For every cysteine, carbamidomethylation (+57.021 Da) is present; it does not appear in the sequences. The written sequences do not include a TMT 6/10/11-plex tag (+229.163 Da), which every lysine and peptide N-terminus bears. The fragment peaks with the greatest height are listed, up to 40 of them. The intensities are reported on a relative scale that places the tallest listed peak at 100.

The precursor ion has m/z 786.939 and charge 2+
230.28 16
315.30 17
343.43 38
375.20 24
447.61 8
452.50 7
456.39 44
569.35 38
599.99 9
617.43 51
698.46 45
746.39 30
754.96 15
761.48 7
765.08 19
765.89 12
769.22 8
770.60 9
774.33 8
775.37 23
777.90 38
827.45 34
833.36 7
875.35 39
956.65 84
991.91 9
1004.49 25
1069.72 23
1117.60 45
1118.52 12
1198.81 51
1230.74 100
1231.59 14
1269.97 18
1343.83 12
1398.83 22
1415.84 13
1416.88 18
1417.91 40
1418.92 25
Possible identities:
1. IILEEELEAER (prob. 0.99)
Mods: only the fixed ones
Formula: C66[13C]4H118N15[15N]O24
Calculated mass: 1571.8609 Da
Share of listed intensity explained: 75%
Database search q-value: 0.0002
Source protein: FF domain-containing protein (PAPYR_6198, A0ABQ8UIQ2)
Location: 326-336
Taxon: Paratrimastix pyriformis
Order taken from the database: none
Assigned peaks:
230.28 16 none
315.30 17 a1
343.43 38 b1
375.20 24 y3
447.61 8 none
452.50 7 none
456.39 44 b2
569.35 38 b3
599.99 9 none
617.43 51 y5
698.46 45 b4
746.39 30 y6
754.96 15 none
761.48 7 none
765.08 19 none
765.89 12 none
769.22 8 none
770.60 9 none
774.33 8 none
775.37 23 none
777.90 38 parent-H2O^2+
827.45 34 b5
833.36 7 none
875.35 39 y7
956.65 84 b6
991.91 9 none
1004.49 25 y8
1069.72 23 b7
1117.60 45 y9
1118.52 12 y9 13C
1198.81 51 b8
1230.74 100 y10
1231.59 14 y10 13C
1269.97 18 b9
1343.83 12 none
1398.83 22 b10
1415.84 13 none
1416.88 18 none
1417.91 40 none
1418.92 25 none

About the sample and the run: The biological source of the sample is Paratrimastix pyriformis. For digestion, trypsin was used. These are CID spectra acquired on Orbitrap Fusion. The fragment scans are low resolution (about ±0.5 m/z).